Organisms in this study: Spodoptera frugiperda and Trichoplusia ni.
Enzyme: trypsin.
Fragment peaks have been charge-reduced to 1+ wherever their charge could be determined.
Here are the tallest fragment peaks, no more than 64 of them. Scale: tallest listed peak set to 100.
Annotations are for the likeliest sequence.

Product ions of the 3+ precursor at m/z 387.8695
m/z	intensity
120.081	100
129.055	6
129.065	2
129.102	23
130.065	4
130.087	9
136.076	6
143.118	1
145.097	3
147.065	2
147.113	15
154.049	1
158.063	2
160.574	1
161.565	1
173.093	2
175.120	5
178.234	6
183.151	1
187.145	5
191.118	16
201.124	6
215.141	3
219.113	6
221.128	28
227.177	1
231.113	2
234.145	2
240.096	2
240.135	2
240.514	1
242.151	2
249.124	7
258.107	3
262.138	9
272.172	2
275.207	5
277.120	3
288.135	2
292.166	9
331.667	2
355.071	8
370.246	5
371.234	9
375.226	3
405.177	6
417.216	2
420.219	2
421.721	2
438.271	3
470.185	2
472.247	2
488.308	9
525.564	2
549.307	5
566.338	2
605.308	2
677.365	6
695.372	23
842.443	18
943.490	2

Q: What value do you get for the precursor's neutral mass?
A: It is 1160.587 Da, since (m/z − 1.00728) × 3 gives that value.

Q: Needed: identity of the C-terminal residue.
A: Lysine (K).

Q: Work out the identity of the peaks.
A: 120.081 imm(F); 221.128 TF-CO internal; 695.372 y5; 129.102 y1-H2O; 842.443 y6; 191.118 a2; 147.113 y1; 130.087 y1-NH3; 292.166 a3; 249.124 TF internal; 219.113 b2; 405.177 FEQ internal; 677.365 y5-H2O; 136.076 imm(Y); 549.307 y4-NH3; 275.207 y2; 438.271 y3; 258.107 EQ internal; 145.097 AT-CO internal; 277.120 FE internal; 173.093 AT internal; 421.721 y6 2+; 943.490 y7; 231.113 TF-H2O internal; 472.247 y7 2+; 240.096 EQ-H2O internal

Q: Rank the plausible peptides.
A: FATFEQYKK
How sure: firm

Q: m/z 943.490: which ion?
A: mz=943.490; ion=y7; description=the last 7 residues (TFEQYKK), charge 1+

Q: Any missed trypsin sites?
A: 1; cleavage was missed after K8.